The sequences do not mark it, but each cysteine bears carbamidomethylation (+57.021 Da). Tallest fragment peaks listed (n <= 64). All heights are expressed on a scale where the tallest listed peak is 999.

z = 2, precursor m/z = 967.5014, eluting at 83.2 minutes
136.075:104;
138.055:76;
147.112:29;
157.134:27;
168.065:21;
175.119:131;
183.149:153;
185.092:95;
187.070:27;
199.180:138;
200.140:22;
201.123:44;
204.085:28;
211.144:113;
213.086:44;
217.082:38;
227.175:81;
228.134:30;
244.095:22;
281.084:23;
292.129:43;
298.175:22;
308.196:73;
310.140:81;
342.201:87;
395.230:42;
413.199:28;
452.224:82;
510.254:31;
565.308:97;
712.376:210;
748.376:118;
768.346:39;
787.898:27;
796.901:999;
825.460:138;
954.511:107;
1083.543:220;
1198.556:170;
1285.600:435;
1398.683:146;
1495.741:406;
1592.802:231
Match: LLDPPLSDEEIFLNYR - secure, 99%
Chemical formula: C89H136N20O28
Calculated mass: 1932.9833 Da
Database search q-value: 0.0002
Protein's organism: Dreissena polymorpha
Precursor neutral mass: 1932.988 Da
Stretches of unproven order: S7-D8, N14-Y15
Fragment annotation:
175.12	y1
452.22	y3
565.31	y4
712.38	y5
825.46	y6
954.51	y7
1083.54	y8
1285.60	y10
1398.68	y11
1495.74	y12
748.38	y12²⁺
1592.80	y13
796.90	y13²⁺
227.18	b2
342.20	b3
787.90	y13-H2O²⁺
199.18	a2
183.15	int(PL-CO)
185.09	int(DP-CO)
200.14	int(LN-CO)
201.12	int(LS)
211.14	int(PL)
213.09	int(DP)
228.13	int(LN)
298.18	int(PLS)
308.20	int(PPL)
310.14	int(DPP)
395.23	int(PPLS)
413.20	int(PLSD)
510.25	int(PPLSD)
136.08	immonium Y

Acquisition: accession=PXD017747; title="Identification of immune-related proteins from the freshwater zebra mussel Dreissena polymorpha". The sample derives from Dreissena polymorpha. Proteolysis: trypsin. The spectra were recorded on Q Exactive HF.